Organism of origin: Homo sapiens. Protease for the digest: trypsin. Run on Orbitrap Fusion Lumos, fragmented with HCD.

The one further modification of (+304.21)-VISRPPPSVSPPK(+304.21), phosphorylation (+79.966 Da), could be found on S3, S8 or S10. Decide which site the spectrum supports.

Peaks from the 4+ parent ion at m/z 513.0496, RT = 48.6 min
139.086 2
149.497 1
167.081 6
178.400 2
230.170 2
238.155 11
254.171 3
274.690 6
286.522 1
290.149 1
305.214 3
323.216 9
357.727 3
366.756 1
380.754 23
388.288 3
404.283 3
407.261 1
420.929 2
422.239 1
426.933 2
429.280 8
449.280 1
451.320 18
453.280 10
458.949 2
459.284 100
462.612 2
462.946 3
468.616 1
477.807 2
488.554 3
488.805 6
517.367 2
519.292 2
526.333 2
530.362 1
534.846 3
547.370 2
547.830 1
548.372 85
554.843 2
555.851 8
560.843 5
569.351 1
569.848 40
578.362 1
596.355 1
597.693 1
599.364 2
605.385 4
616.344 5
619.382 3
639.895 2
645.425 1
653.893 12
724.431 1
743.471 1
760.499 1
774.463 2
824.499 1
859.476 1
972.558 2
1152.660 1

ion(s): b8^2 at 569.848 and b9^2 at 619.382 | fits: S10 | does not fit: S8. b4^2 at 380.754, b5^2 at 429.280 and b8^2 at 569.848 can be matched with the modification on S10, but not with it on S3. The site is S10, and the peptide is written (+304.21)-VISRPPPSVS(+79.97)PPK(+304.21).

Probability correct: 99%
Fragment ions: 274.690 = y2^2 | 305.214 = cleaved tag | 323.216 = y3^2 | 357.727 = y4-H3PO4^2 | 380.754 = b4^2 | 404.283 = b1 | 407.261 = y5-H3PO4^2 | 429.280 = b5^2 | 451.320 = y1 | 477.807 = b6^2 | 488.554 = prec-H3PO4^4 | 488.805 = prec-H3PO4^4 13C | 517.367 = b2 | 526.333 = b7^2 | 530.362 = y2-H2O | 547.830 = y8-H3PO4^2 | 548.372 = y2 | 560.843 = b8-H2O^2 | 569.848 = b8^2 | 596.355 = y9-H3PO4^2 | 619.382 = b9^2 | 645.425 = y3 | 653.893 = b10-H3PO4^2 | 743.471 = b4-NH3 | 760.499 = b4 | 774.463 = y12-H3PO4^2